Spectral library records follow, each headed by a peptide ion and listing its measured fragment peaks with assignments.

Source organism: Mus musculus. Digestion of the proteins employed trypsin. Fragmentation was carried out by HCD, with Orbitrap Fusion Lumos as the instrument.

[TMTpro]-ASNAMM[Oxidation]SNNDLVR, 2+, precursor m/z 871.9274
[1640.149,6]
[1522.728,30]
[1521.727,28]
[1518.715,11]
[1506.721,6]
[1449.697,8]
[1303.604,10] "y12-CH4SO"
[1292.597,9]
[1216.578,8] "y11-CH4SO"
[1190.601,5]
[1102.529,7] "y10-CH4SO"
[1031.501,8] "y9-CH4SO"
[900.448,7] "y8-CH4SO"
[862.440,7] "b6-CH4SO"
[839.928,100] "p-CH4SO++"
[825.385,14]
[817.418,9] "y7"
[802.921,11]
[779.404,11] "b5"
[730.387,5] "y6"
[648.364,10] "b4"
[549.332,7] "a3"
[485.275,5] "y4-NH3"
[431.155,5] "int SNND"
[387.273,29] "y3"
[376.251,12] "b1"
[348.257,7] "a1"
[344.450,4]
[305.214,7] "tag ion"
[300.737,5]
[282.972,5]
[259.771,4]
[234.250,4]
[230.171,12]
[217.533,5]
[178.267,20]
[178.257,44]
[175.119,18] "y1"
[150.459,3]
[144.640,4]
[136.076,5]
[117.803,3]
[115.696,3]
[113.801,3]
[110.615,3]
[108.319,3]
[104.798,3]
How sure: 0.95
Competing matches: [TMTpro]-ASNAM[Oxidation]MSNNDLVR - 0.05

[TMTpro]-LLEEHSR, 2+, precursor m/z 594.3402
[1057.540,10]
[1033.553,92]
[1032.556,87]
[1031.547,54]
[1029.546,63]
[1027.536,100]
[1015.532,18]
[1012.525,12]
[1010.509,14]
[958.505,15]
[933.430,12]
[862.389,10]
[789.469,33] "b4"
[770.379,14] "y6"
[660.426,21] "b3"
[619.306,26]
[599.833,10]
[599.331,10]
[585.827,24] "p-NH3++"
[585.336,12] "p-H2O++"
[564.321,8]
[547.372,8]
[532.274,13]
[531.384,9] "b2"
[529.306,34]
[528.253,28] "y4"
[463.768,13] "b5++"
[438.222,9]
[428.921,12]
[428.587,35]
[428.252,16]
[418.299,28] "b1"
[403.231,9]
[400.556,12]
[400.224,29]
[399.889,14]
[399.211,38] "y3"
[392.247,27]
[390.891,12]
[390.558,10]
[390.304,8] "a1"
[381.200,13] "y3-H2O"
[364.252,10]
[361.874,10]
[356.071,51]
[355.070,42]
[323.226,62]
[305.215,17] "tag ion"
[300.063,13]
[299.062,12]
[285.010,33]
[274.188,31]
[265.157,20]
[251.159,21]
[239.095,16]
[230.171,22]
[221.085,9]
[210.026,17]
[178.263,22]
[175.119,54] "y1"
[158.093,10] "y1-NH3"
[136.076,32]
[110.071,37] "immonium H"
[102.055,9] "immonium E"
How sure: 0.95

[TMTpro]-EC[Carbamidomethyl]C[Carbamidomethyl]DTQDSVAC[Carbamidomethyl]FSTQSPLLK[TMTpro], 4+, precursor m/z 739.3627
[1470.610,6] "b10"
[1399.581,6] "b9"
[1335.651,11]
[1300.510,8] "b8"
[1282.501,12] "b8-H2O"
[1213.481,10] "b7"
[1206.585,6]
[1107.513,14]
[1098.457,9] "b6"
[989.632,5] "y6"
[978.465,5]
[970.394,24] "b5"
[952.384,7] "b5-H2O"
[890.462,7]
[881.578,13]
[869.347,50] "b4"
[861.574,26] "y5"
[774.543,65] "y4"
[773.541,7]
[768.496,20]
[754.319,20] "b3"
[753.385,6]
[724.873,8]
[711.472,6]
[691.291,6]
[677.489,17] "y3"
[650.764,7]
[641.755,9]
[632.748,6]
[624.238,6]
[607.243,5]
[598.390,30]
[598.239,10]
[594.289,24] "b2"
[589.727,6]
[564.405,58] "y2"
[563.402,5]
[540.726,7]
[485.701,23]
[485.208,9]
[476.696,10]
[451.320,100] "y1"
[450.318,9]
[434.258,23] "b1"
[395.138,5] "int C[Carbamidomethyl]FS"
[387.775,16] "y4++"
[313.114,5]
[308.108,6] "int C[Carbamidomethyl]F"
[306.162,6]
[305.215,10] "tag ion"
[297.647,6]
[286.654,6]
[280.112,7] "int C[Carbamidomethyl]F-CO"
[244.093,6] "int QD"
[232.075,12] "int AC[Carbamidomethyl]"
[230.171,6]
[230.114,10] "int TQ"
[229.119,7]
[211.145,11] "int PL"
[210.025,5]
[201.124,7]
[183.149,14] "int PL-CO"
[178.261,22]
[120.081,13] "immonium F"
How sure: 0.99

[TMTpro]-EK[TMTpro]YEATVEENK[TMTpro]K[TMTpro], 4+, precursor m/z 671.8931
[1199.663,8]
[1197.150,4]
[1188.665,38]
[1185.661,52]
[1182.652,17]
[1177.142,10]
[1176.653,5]
[1174.639,8]
[1171.147,5]
[1158.660,6] "b4"
[1149.641,7]
[1147.140,4]
[1140.625,4]
[1112.121,5]
[931.450,6]
[930.020,18]
[929.519,12]
[927.014,11]
[918.501,5]
[910.007,5] "y10++"
[852.150,7]
[843.152,100]
[842.148,42]
[836.811,8]
[836.468,5]
[819.141,12]
[818.466,5]
[813.126,4]
[794.124,8]
[779.932,10] "b8++"
[763.956,8] "y8++"
[751.113,4] "y11+++"
[728.440,4] "y7++"
[717.892,4]
[715.914,5] "b7++ M+1"
[715.415,4] "b7++"
[693.464,4]
[667.640,8] "p-NH3++++"
[667.392,7] "p-H2O++++"
[666.045,7]
[665.878,14] "b6++"
[660.345,4]
[628.379,8] "y5++"
[615.356,7] "b5++"
[604.308,13]
[601.357,4]
[588.274,8]
[579.836,19] "b4++"
[563.858,8] "y4++"
[516.957,4]
[515.314,5] "b3++"
[499.336,9] "y3++"
[451.321,27] "y1"
[434.255,8] "b1"
[433.783,7] "b2++"
[388.288,6]
[323.225,6]
[313.151,8]
[305.215,13] "tag ion"
[232.177,7]
[230.170,35]
[210.025,10]
[178.264,21]
[178.254,6]
How sure: 0.90